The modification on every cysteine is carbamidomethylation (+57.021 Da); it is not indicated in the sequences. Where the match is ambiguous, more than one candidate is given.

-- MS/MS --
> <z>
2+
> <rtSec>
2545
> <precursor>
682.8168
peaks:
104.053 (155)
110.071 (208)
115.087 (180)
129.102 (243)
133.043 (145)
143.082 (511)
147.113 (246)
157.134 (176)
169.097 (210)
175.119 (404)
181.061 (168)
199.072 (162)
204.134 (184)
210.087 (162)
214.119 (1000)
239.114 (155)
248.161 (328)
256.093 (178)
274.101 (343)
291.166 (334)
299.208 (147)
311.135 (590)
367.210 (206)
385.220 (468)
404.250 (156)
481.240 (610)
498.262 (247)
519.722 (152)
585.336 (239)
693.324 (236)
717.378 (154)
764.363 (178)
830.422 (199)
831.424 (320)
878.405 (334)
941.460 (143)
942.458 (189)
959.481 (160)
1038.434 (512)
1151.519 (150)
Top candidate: AAALCNACELSGK
ID confidence: 0.99
Modifications: only the fixed ones
Calculated monoisotopic mass: 1363.6224 Da
Intensity explained: 42%
Backbone bonds with an ion: 10 of 12
Measured neutral mass: 1363.619 Da
Peak identities:
* 115.087 = a2
* 129.102 = y1-H2O
* 133.043 = imm C(cam)
* 143.082 = b2
* 147.113 = y1
* 204.134 = y2
* 214.119 = b3
* 291.166 = y3
* 404.250 = y4
* 519.722 = y9^2
* 693.324 = y6
* 764.363 = y7
* 878.405 = y8
* 1038.434 = y9
* 1151.519 = y10

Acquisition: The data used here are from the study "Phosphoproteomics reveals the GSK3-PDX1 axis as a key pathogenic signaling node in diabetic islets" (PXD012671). The study's record names Homo sapiens and Mus musculus. The protease used was trypsin. MS instrument: Q Exactive | fragmentation: HCD.